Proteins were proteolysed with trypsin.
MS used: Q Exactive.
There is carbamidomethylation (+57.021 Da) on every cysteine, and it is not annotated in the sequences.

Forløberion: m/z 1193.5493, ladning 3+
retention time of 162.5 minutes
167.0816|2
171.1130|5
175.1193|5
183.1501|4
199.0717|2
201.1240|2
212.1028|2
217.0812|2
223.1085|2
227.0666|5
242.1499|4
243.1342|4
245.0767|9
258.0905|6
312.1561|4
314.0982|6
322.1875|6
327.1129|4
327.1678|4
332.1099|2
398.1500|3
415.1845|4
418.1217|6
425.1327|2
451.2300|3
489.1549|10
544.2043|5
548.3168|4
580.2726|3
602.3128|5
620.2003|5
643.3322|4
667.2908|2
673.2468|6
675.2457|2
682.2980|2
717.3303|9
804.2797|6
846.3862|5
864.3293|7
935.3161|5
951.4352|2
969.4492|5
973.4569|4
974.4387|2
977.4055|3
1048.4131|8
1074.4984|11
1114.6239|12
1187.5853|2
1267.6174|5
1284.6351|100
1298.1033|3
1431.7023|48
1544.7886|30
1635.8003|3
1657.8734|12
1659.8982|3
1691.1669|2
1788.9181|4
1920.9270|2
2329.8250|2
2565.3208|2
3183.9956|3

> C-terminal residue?
R, that is, arginine.

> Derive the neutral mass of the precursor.
3577.626 Da, where the mass equals 3 times (m/z − 1.00728).

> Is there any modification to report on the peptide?
None to report.

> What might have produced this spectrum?
- GLEDESLSGVPSPCCAMMLLFPLTQQHEEFR	0.99

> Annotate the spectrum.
{"b2+": 171.1130, "y1+": 175.1193, "int. ES-H2O": 199.0717, "int. SL": 201.1240, "int. ES": 217.0812, "int. ED-H2O": 227.0666, "int. LE": 243.1342, "int. ED": 245.0767, "int. PC": 258.0905, "int. DES-H2O": 314.0982, "y2+": 322.1875, "int. DES": 332.1099, "b4+": 415.1845, "int. PCC": 418.1217, "y3+": 451.2300, "y4+": 580.2726, "int. PCCAM": 620.2003, "int. PSPCCA": 673.2468, "y5+": 717.3303, "b10-H2O+": 969.4492, "y7+": 973.4569, "y8+": 1074.4984, "y9+": 1187.5853, "y10-NH3+": 1267.6174, "y10+": 1284.6351, "y11+": 1431.7023, "y12+": 1544.7886, "y13+": 1657.8734, "y14+": 1788.9181}

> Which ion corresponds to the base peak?
m/z 1284.6351 is due to y10+, that is, the last 10 residues (PLTQQHEEFR), charge 1+.

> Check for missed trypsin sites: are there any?
Missed cleavages: none.

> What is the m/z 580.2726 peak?
The peak at m/z 580.2726 is assigned to y4+, which represents the last 4 residues (EEFR), charge 1+.

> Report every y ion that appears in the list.
y1, y2, y3, y4, y5, y7, y8, y9, y10, y11, y12, y13 and y14.